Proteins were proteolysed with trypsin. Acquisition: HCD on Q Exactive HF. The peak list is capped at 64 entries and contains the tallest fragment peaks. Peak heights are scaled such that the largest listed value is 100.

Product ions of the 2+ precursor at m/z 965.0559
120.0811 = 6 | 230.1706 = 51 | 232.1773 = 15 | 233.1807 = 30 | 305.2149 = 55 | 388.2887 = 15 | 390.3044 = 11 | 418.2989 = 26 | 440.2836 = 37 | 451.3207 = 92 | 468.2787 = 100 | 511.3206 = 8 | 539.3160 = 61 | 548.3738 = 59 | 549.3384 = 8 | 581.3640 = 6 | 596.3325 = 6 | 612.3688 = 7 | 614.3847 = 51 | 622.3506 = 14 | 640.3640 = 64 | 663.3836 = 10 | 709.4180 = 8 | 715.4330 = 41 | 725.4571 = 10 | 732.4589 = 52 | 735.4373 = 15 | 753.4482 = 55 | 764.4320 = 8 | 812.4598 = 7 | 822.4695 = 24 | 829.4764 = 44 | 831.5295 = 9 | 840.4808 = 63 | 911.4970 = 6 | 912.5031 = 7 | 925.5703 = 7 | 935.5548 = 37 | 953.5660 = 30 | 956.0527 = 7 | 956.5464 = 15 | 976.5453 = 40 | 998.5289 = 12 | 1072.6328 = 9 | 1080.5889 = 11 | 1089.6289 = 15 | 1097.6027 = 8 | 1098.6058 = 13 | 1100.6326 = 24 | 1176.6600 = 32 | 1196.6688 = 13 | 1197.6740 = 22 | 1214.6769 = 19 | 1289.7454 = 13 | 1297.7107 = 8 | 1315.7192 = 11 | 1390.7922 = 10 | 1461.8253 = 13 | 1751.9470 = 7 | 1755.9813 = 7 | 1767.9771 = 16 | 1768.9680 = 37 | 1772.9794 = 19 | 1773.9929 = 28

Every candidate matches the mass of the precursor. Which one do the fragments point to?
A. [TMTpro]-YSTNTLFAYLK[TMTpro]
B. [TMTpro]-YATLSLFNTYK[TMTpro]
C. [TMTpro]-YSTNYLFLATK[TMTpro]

B.

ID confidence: 99%
Assignments:
b1: 468.2787
y1: 451.3207
b3: 640.3640
b5: 840.4808
b2: 539.3160
b4: 753.4482
cleaved tag: 305.2149
y2: 614.3847
y4: 829.4764
y3: 715.4330
y5: 976.5453
a1: 440.2836
b6-H2O: 935.5548
y7: 1176.6600
b6: 953.5660
b7: 1100.6326
b5-H2O: 822.4695
b8: 1214.6769
b4-H2O: 735.4373
precursor-NH3++: 956.5464
y6: 1089.6289
b3-H2O: 622.3506
b8-H2O: 1196.6688
y10: 1461.8253
y8: 1289.7454
b9: 1315.7192
a4: 725.4571
y9: 1390.7922
a7: 1072.6328
a2: 511.3206
b9-H2O: 1297.7107
a3: 612.3688
a6: 925.5703
precursor-H2O++: 956.0527
imm(F): 120.0811